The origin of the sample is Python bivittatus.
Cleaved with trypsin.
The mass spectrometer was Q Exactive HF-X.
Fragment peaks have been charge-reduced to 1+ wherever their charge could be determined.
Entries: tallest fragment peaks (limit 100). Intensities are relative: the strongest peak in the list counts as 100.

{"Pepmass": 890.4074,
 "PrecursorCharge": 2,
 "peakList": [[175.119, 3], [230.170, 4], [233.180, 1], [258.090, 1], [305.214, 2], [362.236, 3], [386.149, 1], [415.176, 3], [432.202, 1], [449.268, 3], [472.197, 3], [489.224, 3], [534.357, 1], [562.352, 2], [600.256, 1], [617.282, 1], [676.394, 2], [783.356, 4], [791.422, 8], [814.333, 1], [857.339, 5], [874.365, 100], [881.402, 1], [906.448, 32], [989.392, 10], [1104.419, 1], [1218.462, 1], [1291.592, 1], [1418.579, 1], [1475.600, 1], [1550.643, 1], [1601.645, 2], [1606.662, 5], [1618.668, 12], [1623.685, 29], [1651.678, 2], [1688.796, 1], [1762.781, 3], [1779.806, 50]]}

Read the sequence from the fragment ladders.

With m/z 890.4074 and charge 2+, the precursor has a neutral mass of 1778.800 Da.

Here is the y series, read from the C-terminus and starting from water plus a proton (19.018):
y1 175.119: +156.101 = R
y3 432.202: +257.083 = a gap that may be C(+57.02) + P, or E + Q (this step gives no order)
y4 489.224: +57.022 = G
y5 617.282: +128.058 = Q
y7 874.365: +257.083 = a gap that may be C(+57.02) + P, or E + Q (this step gives no order)
y8 989.392: +115.027 = D
y9 1104.419: +115.027 = D
y10 1218.462: +114.043 = N
y12 1418.579: +200.117 = a gap that may be L/I + S, or T + V (this step gives no order)
Beyond the last y ion, up to the whole peptide (MH+): 361.23 = G with the terminal +304.21

b series, read from the N-terminus, starting from a proton (1.007):
b1 362.236: +361.229 = G with the terminal +304.21
b2 449.268: +87.032 = S
b3 562.352: +113.084 = L/I
b4 676.394: +114.042 = N
b5 791.422: +115.028 = D
b6 906.448: +115.026 = D
b? 1291.592: +385.144 = residues not identified by this step

From these steps alone: [+304.2071]-GSLNDD<gap 257.083>QG<gap 257.083>R. Any L could be I.

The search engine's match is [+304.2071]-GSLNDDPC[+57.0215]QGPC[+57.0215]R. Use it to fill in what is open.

257.083 Da is PC[+57.0215], whose residues add up to 257.083.
257.083 Da is PC[+57.0215], whose residues add up to 257.083.
The peptide's calculated mass is 1778.800 Da.

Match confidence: 99%
Annotation: 175.119 [y1]; 258.090 [internal-PC[+57.0215]]; 305.214 [intact tag]; 362.236 [b1]; 386.149 [internal-PC[+57.0215]Q]; 415.176 [y3-NH3]; 432.202 [y3]; 449.268 [b2]; 472.197 [y4-NH3]; 489.224 [y4]; 534.357 [a3]; 562.352 [b3]; 600.256 [y5-NH3]; 617.282 [y5]; 676.394 [b4]; 791.422 [b5]; 857.339 [y7-NH3]; 874.365 [y7]; 881.402 [parent-H2O++]; 906.448 [b6]; 989.392 [y8]; 1104.419 [y9]; 1218.462 [y10]; 1291.592 [b9]; 1418.579 [y12]; 1779.806 [parent]